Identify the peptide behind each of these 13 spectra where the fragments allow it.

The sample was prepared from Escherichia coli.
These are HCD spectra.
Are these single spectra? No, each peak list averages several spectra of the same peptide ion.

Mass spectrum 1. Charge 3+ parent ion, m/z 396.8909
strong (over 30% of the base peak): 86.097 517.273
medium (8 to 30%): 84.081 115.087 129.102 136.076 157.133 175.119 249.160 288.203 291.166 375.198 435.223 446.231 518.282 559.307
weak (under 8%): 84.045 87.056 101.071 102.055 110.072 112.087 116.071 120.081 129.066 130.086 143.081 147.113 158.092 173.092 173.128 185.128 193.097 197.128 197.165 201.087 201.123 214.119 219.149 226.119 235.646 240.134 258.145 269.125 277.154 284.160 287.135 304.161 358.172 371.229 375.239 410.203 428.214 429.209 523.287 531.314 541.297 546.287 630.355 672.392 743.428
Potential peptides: {"KESTLLAAAER": "99%"}
Elemental formula: C50H89N15O18
Explained intensity: 63%
Protein's organism: Escherichia coli
Fragment ions: 84.045 = imm E-H2O, 84.081 = imm K-NH3, 86.097 = imm L/I, 102.055 = imm E, 112.087 = imm R-NH3, 115.087 = internal-AA-CO, 143.081 = internal-AA, 157.133 = internal-LA-CO, 158.092 = y1-NH3, 173.092 = b3²⁺, 175.119 = y1, 185.128 = internal-LA, 201.087 = internal-AE, 214.119 = internal-AAA, 240.134 = b2-H2O, 258.145 = b2, 287.135 = y2-NH3, 304.161 = y2, 358.172 = y3-NH3, 375.198 = y3, 428.214 = b4-H2O, 429.209 = b4-H2O 13C, 517.273 = y5, 518.282 = y5 13C, 531.314 = a5, 541.297 = b5-H2O, 559.307 = b5, 630.355 = y6, 672.392 = b6, 743.428 = b7

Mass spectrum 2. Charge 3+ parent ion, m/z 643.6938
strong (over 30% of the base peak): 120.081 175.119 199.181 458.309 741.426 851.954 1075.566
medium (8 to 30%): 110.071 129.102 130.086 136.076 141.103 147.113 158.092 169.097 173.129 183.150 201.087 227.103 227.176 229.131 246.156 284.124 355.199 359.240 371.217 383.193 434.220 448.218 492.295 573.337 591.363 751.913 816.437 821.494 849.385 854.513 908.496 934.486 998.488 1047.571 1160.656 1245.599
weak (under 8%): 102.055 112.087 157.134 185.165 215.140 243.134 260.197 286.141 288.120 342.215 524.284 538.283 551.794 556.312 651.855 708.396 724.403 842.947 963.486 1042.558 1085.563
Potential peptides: {"IIAESISLPEIPADVLAR with a sodium ion in place of a proton (+21.982 Da); the site is not settled": "99%"}
Protein's organism: Escherichia coli
Fragment ions: 102.055 = imm E, 112.087 = imm R-NH3, 141.103 = internal-PA-CO, 158.092 = y1-NH3, 169.097 = internal-PA, 175.119 = y1, 199.181 = a2, 201.087 = internal-AE, 227.176 = b2, 229.131 = y2-NH3, 246.156 = y2, 284.124 = internal-PAD, 286.141 = internal-ADV, 288.120 = internal-AES, 342.215 = y3-NH3, 359.240 = y3, 371.217 = y7²⁺, 383.193 = internal-PADV, 458.309 = y4, 551.794 = y10²⁺, 556.312 = y5-NH3, 573.337 = y5, 651.855 = y12²⁺, 708.396 = y13²⁺, 724.403 = y7-NH3, 741.426 = y7, 751.913 = y14²⁺, 816.437 = y15²⁺, 842.947 = y16-H2O²⁺, 851.954 = y16²⁺, 854.513 = y8, 908.496 = y17²⁺, 1047.571 = a10, 1075.566 = b10, 1085.563 = y10-NH3

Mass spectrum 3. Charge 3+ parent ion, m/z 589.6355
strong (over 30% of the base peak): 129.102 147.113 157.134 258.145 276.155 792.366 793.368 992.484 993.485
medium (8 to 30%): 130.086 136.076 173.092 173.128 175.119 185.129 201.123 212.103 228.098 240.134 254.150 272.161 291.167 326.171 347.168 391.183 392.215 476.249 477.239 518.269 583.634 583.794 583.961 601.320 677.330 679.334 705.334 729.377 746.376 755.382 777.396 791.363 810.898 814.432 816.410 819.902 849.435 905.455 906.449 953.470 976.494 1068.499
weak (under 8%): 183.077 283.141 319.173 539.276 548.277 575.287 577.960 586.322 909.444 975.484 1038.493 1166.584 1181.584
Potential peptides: {"KEGATVLDHSGAPLDEK": "99%"}
Elemental formula: C75H123N21O28
Explained intensity: 48%
Protein's organism: Escherichia coli
Fragment ions: 129.102 = y1-H2O, 130.086 = y1-NH3, 147.113 = y1, 240.134 = b2-H2O, 254.150 = internal-ATV-H2O, 258.145 = b2, 272.161 = internal-ATV, 276.155 = y2, 326.171 = internal-PLD, 391.183 = y3, 476.249 = b9²⁺, 477.239 = y9²⁺, 548.277 = b11²⁺, 575.287 = b12-NH3²⁺, 583.634 = prec-H2O³⁺, 583.794 = b12²⁺, 583.961 = prec-NH3³⁺, 586.322 = b6, 601.320 = y5, 729.377 = y7, 746.376 = b15²⁺, 755.382 = y15²⁺, 810.898 = b16²⁺, 814.432 = b8, 816.410 = y8, 819.902 = y16²⁺, 953.470 = y9, 1068.499 = y10, 1166.584 = b12, 1181.584 = y11

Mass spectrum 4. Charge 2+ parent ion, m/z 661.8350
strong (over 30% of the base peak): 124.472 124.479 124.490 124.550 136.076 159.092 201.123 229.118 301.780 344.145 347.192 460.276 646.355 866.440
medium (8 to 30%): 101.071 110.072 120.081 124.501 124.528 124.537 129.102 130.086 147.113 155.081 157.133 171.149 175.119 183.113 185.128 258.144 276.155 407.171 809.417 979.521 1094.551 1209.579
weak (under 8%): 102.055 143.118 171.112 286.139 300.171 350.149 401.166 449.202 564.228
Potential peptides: {"IDDLGYWLAEK": "99%"}
Elemental formula: C62H91N13O19
Explained intensity: 60%
Protein's organism: Escherichia coli
Fragment ions: 102.055 = imm E, 129.102 = y1-H2O, 130.086 = y1-NH3, 136.076 = imm Y, 143.118 = internal-LG-CO, 147.113 = y1, 157.133 = internal-LA-CO, 159.092 = imm W, 171.112 = internal-LG, 185.128 = internal-LA, 201.123 = a2, 229.118 = b2, 258.144 = y2-H2O, 276.155 = y2, 286.139 = internal-DLG, 300.171 = internal-WL, 344.145 = b3, 347.192 = y3, 350.149 = internal-YW, 401.166 = internal-DDLG, 407.171 = internal-GYW, 449.202 = internal-DLGY, 460.276 = y4, 646.355 = y5, 809.417 = y6, 866.440 = y7, 979.521 = y8, 1094.551 = y9, 1209.579 = y10

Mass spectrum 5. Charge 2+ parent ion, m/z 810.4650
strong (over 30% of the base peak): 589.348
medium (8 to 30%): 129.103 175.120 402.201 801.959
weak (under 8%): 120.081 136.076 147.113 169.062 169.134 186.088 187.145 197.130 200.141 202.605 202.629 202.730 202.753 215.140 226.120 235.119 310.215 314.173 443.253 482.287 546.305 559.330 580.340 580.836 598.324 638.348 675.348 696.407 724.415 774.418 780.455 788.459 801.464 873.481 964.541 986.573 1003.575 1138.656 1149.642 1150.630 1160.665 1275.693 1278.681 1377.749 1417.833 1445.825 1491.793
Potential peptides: {"ITIDPVTRIEGHLR": "90%"}
Elemental formula: C71H122N22O21
Explained intensity: 68%
Protein's organism: Escherichia coli
Fragment ions: 175.120 = y1, 187.145 = a2, 197.130 = b2-H2O, 215.140 = b2, 310.215 = b3-H2O, 443.253 = b4, 482.287 = y4, 580.340 = y10-H2O²⁺, 580.836 = y10-NH3²⁺, 589.348 = y10²⁺, 638.348 = y11-NH3²⁺, 696.407 = internal-PVTRIE, 724.415 = y6, 801.464 = prec-H2O²⁺, 801.959 = prec-NH3²⁺, 964.541 = y8-NH3, 1138.656 = b10, 1160.665 = y10-NH3, 1275.693 = y11-NH3, 1417.833 = a13, 1445.825 = b13

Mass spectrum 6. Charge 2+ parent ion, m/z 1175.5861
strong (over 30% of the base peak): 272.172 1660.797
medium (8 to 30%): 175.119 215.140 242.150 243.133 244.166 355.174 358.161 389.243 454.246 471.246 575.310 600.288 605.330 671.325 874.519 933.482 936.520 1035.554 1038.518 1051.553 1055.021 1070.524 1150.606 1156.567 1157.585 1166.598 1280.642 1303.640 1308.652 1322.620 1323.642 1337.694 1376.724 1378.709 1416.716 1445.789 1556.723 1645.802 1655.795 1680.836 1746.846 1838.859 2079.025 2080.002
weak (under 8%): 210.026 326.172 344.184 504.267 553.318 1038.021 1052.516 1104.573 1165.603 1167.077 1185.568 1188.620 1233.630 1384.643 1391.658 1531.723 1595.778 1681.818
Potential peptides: {"IQPAWVVSFHDPLAC[Carbamidomethyl]IEDPR": "90%"}
Elemental formula: C107H160N28O30S
Explained intensity: 44%
Protein's organism: Escherichia coli
Fragment ions: 175.119 = y1, 242.150 = b2, 272.172 = y2, 326.172 = internal-DPL, 355.174 = internal-PAW, 358.161 = internal-IED, 454.246 = internal-PAWV, 553.318 = internal-PAWVV, 1052.516 = y9-H2O, 1055.021 = y18²⁺, 1070.524 = y9, 1165.603 = b10, 1166.598 = prec-H2O²⁺, 1167.077 = prec-NH3²⁺, 1185.568 = y10, 1280.642 = b11, 1322.620 = y11, 1323.642 = y11 13C, 1556.723 = y13, 1655.795 = y14, 2079.025 = b18, 2080.002 = b18 13C

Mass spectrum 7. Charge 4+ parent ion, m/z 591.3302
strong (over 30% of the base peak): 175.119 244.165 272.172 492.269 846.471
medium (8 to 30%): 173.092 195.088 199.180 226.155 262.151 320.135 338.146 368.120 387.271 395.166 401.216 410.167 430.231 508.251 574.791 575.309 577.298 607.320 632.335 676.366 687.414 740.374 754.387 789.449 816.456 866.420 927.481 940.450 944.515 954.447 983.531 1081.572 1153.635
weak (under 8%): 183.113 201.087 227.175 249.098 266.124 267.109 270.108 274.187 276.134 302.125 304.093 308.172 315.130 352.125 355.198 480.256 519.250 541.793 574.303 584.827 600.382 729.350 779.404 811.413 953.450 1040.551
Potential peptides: {"KAAESRPAPFLIHQESNVIVR": "99%"}
Elemental formula: C105H172N32O30
Explained intensity: 15%
Protein's organism: Escherichia coli
Fragment ions: 175.119 = y1, 183.113 = b2-NH3, 274.187 = y2, 387.271 = y3, 584.827 = b11²⁺, 600.382 = y5, 687.414 = y6, 816.456 = y7, 927.481 = y8-NH3, 944.515 = y8, 1081.572 = y9

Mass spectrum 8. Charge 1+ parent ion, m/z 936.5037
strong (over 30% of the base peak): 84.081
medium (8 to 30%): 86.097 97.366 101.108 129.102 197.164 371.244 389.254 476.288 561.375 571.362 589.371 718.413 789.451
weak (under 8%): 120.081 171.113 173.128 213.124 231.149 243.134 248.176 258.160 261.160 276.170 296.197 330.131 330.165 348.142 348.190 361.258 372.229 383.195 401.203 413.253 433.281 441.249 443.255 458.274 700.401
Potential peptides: {"KFISIEAE": "99%"}
Elemental formula: C43H69N9O14
Explained intensity: 77%
Protein's organism: Escherichia coli
Fragment ions: 84.081 = imm K-NH3, 86.097 = imm L/I, 101.108 = a1, 120.081 = imm F, 248.176 = a2, 276.170 = b2, 330.131 = y3-H2O, 330.165 = internal-SIE, 348.142 = y3, 348.190 = internal-FIS, 361.258 = a3, 389.254 = b3, 401.203 = internal-SIEA, 443.255 = internal-ISIE, 458.274 = b4-H2O, 476.288 = b4, 561.375 = a5, 571.362 = b5-H2O, 589.371 = b5, 700.401 = b6-H2O, 718.413 = b6, 789.451 = b7

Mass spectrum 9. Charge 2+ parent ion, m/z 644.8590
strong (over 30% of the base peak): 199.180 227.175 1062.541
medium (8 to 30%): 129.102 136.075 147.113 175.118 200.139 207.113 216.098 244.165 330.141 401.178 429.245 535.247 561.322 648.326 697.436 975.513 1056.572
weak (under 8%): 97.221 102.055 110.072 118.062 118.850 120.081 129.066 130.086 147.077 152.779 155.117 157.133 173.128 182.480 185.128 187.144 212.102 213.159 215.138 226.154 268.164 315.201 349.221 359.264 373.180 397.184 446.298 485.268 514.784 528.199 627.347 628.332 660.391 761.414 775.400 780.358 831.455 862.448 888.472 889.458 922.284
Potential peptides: {"IISSGGNVDSLVK": "99%"}
Elemental formula: C55H97N15O20
Explained intensity: 50%
Protein's organism: Escherichia coli
Fragment ions: 129.102 = y1-H2O, 130.086 = y1-NH3, 147.113 = y1, 199.180 = a2, 213.159 = internal-LV, 227.175 = b2, 359.264 = y3, 446.298 = y4, 561.322 = y5, 660.391 = y6, 831.455 = y8, 888.472 = y9, 975.513 = y10, 1062.541 = y11

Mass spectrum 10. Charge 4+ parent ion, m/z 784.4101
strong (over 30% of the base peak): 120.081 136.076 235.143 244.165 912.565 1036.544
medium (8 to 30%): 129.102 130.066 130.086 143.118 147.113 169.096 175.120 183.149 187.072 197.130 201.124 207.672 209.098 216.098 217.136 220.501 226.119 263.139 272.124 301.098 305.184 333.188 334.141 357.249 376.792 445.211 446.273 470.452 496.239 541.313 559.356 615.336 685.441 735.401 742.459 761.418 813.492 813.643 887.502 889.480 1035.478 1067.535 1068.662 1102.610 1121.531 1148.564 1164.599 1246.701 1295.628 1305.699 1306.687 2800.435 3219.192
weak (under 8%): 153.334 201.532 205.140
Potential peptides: {"IKN[Deamidated]SVETMMLNLEGVDIPLGMISQYLPK": "90%"}
Elemental formula: C139H232N32O43S3
Explained intensity: 27%
Fragment ions: 129.102 = y1-H2O, 130.086 = y1-NH3, 136.076 = imm Y, 147.113 = y1, 244.165 = y2, 272.124 = internal-GVD, 357.249 = y3, 615.336 = y11-NH3²⁺, 735.401 = y6, 1035.478 = b9, 1036.544 = y9, 1148.564 = b10, 1246.701 = y11

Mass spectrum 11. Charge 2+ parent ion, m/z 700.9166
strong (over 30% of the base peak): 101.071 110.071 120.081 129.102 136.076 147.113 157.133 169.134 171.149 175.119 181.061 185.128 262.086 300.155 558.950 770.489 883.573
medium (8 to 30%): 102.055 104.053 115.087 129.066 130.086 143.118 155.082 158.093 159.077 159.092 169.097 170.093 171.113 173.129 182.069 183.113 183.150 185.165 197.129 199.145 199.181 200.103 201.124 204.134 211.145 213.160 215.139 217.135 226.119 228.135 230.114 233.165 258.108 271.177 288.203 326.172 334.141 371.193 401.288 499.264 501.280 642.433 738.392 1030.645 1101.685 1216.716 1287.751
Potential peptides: {"IADAFLQQILLR": "99%"}
Elemental formula: C65H109N17O17
Explained intensity: 41%
Protein's organism: Escherichia coli
Fragment ions: 101.071 = imm Q, 120.081 = imm F, 157.133 = a2, 158.093 = y1-NH3, 175.119 = y1, 185.128 = b2, 258.108 = internal-ADA, 271.177 = y2-NH3, 288.203 = y2, 300.155 = b3, 334.141 = internal-DAF, 371.193 = b4, 401.288 = y3, 642.433 = y5, 770.489 = y6, 883.573 = y7, 1030.645 = y8, 1101.685 = y9, 1216.716 = y10, 1287.751 = y11

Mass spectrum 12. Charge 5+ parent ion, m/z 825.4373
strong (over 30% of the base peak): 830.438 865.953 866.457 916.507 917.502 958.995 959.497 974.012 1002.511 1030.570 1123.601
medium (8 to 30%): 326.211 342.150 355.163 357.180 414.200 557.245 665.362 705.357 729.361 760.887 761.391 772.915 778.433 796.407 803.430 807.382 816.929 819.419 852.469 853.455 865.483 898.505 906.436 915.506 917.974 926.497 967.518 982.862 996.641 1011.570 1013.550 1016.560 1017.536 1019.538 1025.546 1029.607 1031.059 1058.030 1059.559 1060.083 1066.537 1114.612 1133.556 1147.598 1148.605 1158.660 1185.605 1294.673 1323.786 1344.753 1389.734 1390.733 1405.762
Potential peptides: {"ITHPDQDVLNMLLADKLIFADIKYNTQFSLNYQLK": "60%", "none of these": "40%"}
Fragment ions: 665.362 = y5, 761.391 = y6-NH3, 772.915 = b14-NH3²⁺, 778.433 = y6, 807.382 = b7, 830.438 = b15-NH3²⁺, 865.483 = y7, 906.436 = b8, 959.497 = b17²⁺, 1002.511 = b9-NH3, 1019.538 = b9, 1123.601 = y9-NH3, 1133.556 = b10, 1294.673 = b23-NH3²⁺

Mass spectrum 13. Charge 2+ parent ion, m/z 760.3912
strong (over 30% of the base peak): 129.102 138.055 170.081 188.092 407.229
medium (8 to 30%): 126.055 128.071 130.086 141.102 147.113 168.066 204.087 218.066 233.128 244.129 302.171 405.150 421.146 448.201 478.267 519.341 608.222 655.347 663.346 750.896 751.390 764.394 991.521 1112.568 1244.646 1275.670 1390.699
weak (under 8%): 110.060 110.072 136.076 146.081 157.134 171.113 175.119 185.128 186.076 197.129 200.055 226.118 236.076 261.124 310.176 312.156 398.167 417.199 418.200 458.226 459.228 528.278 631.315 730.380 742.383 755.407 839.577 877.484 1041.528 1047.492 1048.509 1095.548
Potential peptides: {"KDGNLN[Deamidated]LTGQAPYK": "65%", "KDGN[Deamidated]LNLTGQAPYK": "35%"}
These differ only in where the modification sits.
Protein's organism: Escherichia coli
Fragment ions under the best match: 129.102 = y1-H2O, 130.086 = y1-NH3, 136.076 = imm Y, 147.113 = y1, 226.118 = b2-H2O, 244.129 = b2, 310.176 = y2, 398.167 = b4-NH3, 407.229 = y3, 478.267 = y4, 528.278 = b5, 663.346 = y6, 751.390 = prec-H2O²⁺, 764.394 = y7, 877.484 = y8, 1095.548 = b11-H2O